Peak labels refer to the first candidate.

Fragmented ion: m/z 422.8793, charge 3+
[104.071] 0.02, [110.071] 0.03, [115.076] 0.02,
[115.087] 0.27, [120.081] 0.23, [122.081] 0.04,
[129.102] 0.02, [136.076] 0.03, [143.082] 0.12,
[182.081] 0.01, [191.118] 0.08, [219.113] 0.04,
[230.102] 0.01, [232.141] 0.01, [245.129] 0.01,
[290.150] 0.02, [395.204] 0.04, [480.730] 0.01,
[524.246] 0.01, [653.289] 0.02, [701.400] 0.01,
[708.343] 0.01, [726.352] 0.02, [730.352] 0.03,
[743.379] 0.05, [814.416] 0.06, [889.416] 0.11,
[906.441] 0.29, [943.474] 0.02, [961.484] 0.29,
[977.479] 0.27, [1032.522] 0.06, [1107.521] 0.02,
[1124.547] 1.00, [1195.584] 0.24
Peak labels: 182.081 y1, 395.204 y3, 524.246 y4, 653.289 y5, 906.441 y7, 977.479 y8, 1124.547 y9, 1195.584 y10, 143.082 b2, 290.150 b3, 743.379 b7, 889.416 y7-NH3, 480.730 y8-NH3++, 1107.521 y9-NH3, 726.352 b7-NH3, 115.087 a2, 191.118 internal AF-CO, 219.113 internal AF, 120.081 imm. F, 136.076 imm. Y
Potential peptides:
#1 AAFAPREEGRY (high)
Modified residues: none | Chemical formula: C56H83N17O17 | Bonds covered: 8 of 10 | From protein: Transmembrane protein 201 (TMEM201, Q5SNT2) | Residues: 136-146 | Measured neutral mass: 1265.616 Da | Order not fixed by the main ion series: P5-R6, G9-R10

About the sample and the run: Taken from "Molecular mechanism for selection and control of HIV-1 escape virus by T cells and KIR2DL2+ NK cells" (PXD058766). The study covers Homo sapiens and Human immunodeficiency virus 1. The sample: strain: CD4.221-C*12:02; material: B lymphoblastoid cells; treatment: HIV-1 NL4-3 PolV472A infection; genotype: virus Pol V472A mutant; time: 3 days post infection; extract: HLA class I peptides (W6/32 immunoprecipitation); fraction: odd fraction pool. Undigested sample; no protease applied. The instrument was Q Exactive HF.